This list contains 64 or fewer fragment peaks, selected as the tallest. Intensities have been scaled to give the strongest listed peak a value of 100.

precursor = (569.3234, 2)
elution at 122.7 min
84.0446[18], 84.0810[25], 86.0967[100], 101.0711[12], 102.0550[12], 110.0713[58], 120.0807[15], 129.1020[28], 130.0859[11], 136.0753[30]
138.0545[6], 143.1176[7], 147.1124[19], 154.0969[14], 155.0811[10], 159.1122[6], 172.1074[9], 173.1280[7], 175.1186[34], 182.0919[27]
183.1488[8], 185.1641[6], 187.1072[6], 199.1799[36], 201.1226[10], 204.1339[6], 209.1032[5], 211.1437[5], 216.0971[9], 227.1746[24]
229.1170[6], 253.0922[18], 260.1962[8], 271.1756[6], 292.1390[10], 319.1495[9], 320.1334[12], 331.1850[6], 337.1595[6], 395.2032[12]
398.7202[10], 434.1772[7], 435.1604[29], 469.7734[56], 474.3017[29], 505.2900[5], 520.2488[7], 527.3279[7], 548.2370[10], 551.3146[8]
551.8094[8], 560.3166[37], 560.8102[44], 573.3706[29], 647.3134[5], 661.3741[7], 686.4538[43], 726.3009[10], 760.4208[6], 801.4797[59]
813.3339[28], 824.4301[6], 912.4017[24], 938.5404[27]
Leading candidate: QAHDLVSVLR
Est. probability: 99%
Matched intensity: 62%
Cleavages seen: 7 of 9
Protein match: RNA helicase (ddx5, F1Q5L6)
Measured neutral mass: 1136.632 Da
Stretches of unproven order: S7-L9
Assignments:
84.0446[18] "imm Q-17", 84.0810[25] "?", 86.0967[100] "imm L/I", 101.0711[12] "a1", 102.0550[12] "?", 110.0713[58] "imm H", 120.0807[15] "?", 129.1020[28] "?", 130.0859[11] "?", 136.0753[30] "?"
138.0545[6] "?", 143.1176[7] "?", 147.1124[19] "?", 154.0969[14] "?", 155.0811[10] "?", 159.1122[6] "int. VS-28", 172.1074[9] "a2", 173.1280[7] "?", 175.1186[34] "y1", 182.0919[27] "b2-18"
183.1488[8] "?", 185.1641[6] "?", 187.1072[6] "int. VS", 199.1799[36] "?", 201.1226[10] "int. DL-28", 204.1339[6] "?", 209.1032[5] "int. AH", 211.1437[5] "?", 216.0971[9] "?", 227.1746[24] "?"
229.1170[6] "int. DL", 253.0922[18] "int. HD", 260.1962[8] "?", 271.1756[6] "y2-17", 292.1390[10] "?", 319.1495[9] "b3-18", 320.1334[12] "b3-17", 331.1850[6] "?", 337.1595[6] "b3", 395.2032[12] "?"
398.7202[10] "?", 434.1772[7] "b4-18", 435.1604[29] "b4-17", 469.7734[56] "y8^2", 474.3017[29] "y4", 505.2900[5] "y9^2", 520.2488[7] "?", 527.3279[7] "?", 548.2370[10] "?", 551.3146[8] "?"
551.8094[8] "?", 560.3166[37] "precursor-18^2", 560.8102[44] "precursor-17^2", 573.3706[29] "y5", 647.3134[5] "b6-17", 661.3741[7] "?", 686.4538[43] "y6", 726.3009[10] "?", 760.4208[6] "?", 801.4797[59] "y7"
813.3339[28] "?", 824.4301[6] "?", 912.4017[24] "?", 938.5404[27] "y8"
Likely interfering peptide: LLVSSEDYGR (2+, m/z 569.79): b2 at 227.1746, y3 at 395.2032, y6 at 726.3009, y7 at 813.3339, y8 at 912.4017

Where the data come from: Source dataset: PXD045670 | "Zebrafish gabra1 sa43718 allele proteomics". Material from Danio rerio was analysed. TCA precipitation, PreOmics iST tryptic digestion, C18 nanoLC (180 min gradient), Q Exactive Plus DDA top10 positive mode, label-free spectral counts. The sample: material: whole brain homogenate. The sample was digested using trypsin.